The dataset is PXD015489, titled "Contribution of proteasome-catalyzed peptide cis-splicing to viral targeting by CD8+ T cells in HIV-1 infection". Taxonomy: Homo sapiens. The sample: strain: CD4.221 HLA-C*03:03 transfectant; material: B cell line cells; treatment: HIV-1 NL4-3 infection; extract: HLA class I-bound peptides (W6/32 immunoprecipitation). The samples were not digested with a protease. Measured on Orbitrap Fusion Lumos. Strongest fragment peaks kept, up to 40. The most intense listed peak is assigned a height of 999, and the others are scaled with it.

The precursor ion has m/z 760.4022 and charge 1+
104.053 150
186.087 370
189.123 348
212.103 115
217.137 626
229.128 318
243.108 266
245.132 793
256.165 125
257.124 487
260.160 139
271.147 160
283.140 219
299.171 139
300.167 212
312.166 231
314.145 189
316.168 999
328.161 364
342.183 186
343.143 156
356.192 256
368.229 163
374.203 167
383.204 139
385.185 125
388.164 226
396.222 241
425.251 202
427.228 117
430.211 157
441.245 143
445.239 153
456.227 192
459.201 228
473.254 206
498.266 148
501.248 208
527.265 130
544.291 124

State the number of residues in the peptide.
9 residues in total.

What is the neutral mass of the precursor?
By the relation M = (m/z − 1.00728) × 1, M is 759.395 Da.

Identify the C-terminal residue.
L/I, leucine or isoleucine.

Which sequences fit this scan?
MLAAGGAGL, 0.95

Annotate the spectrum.
immonium M (104.053), internal AGG (186.087), y2 (189.123), a2 (217.137), internal GGAG (243.108), b2 (245.132), internal LAA (256.165), internal AAGG (257.124), y3 (260.160), y4-H2O (299.171), b3 (316.168), y5 (374.203), y6 (445.239), a6 (473.254), b6 (501.248)

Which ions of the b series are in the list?
b2, b3 and b6.

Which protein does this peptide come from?
Cytochrome c1, heme protein, mitochondrial (CYC1, P08574), residues 66 to 74.

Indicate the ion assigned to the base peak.
m/z 316.168 = b3; the first 3 residues (MLA), charge 1+.